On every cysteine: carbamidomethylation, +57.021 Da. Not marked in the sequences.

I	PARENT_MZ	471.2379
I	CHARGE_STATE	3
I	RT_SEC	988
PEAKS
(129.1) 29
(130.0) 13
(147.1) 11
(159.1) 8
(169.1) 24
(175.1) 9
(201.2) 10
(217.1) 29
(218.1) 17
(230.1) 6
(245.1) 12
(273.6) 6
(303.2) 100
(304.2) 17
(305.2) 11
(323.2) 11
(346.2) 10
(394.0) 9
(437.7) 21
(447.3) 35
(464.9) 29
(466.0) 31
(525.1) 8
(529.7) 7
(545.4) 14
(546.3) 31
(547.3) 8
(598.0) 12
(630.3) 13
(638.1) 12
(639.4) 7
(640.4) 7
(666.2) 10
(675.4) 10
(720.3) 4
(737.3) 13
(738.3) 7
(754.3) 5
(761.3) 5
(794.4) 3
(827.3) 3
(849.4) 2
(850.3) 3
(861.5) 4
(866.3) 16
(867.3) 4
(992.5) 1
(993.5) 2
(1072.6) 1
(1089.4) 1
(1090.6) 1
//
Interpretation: ANHPMDAEVTKAK
How sure: 0.99
Other candidates: none
Monoisotopic mass: 1410.6925 Da
Explained intensity: 44%
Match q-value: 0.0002
Source protein: AP-2 complex subunit alpha-1 (Ap2a1, P17426)
Species: Mus musculus
Residues the ladder does not order: A1-H3
Identified fragments: y1-18 129.1, y1 147.1, b2-17 169.1, y2-17 201.2, y2 218.1, y5(2+) 273.6, b3 323.2, y3 346.2, y4 447.3, y10(2+) 545.4, y5 546.3, y5+i 547.3, b11(2+) 598.0, b6 666.2, y6 675.4, b7-17 720.3, b7 737.3, b7+i 738.3, b8-17 849.4, y8 861.5, b8 866.3, b8+i 867.3, y9 992.5

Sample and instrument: Sample species: Mus musculus. Experimental condition: strain: Swiss; material: brain synaptic membrane fraction; time: postnatal day 15; extract: immunoprecipitation, on-bead tryptic digest. Protease: trypsin. Note that the data were acquired on Orbitrap Fusion Lumos with HCD fragmentation. Fragment masses are of low resolution, good to about 0.5 m/z.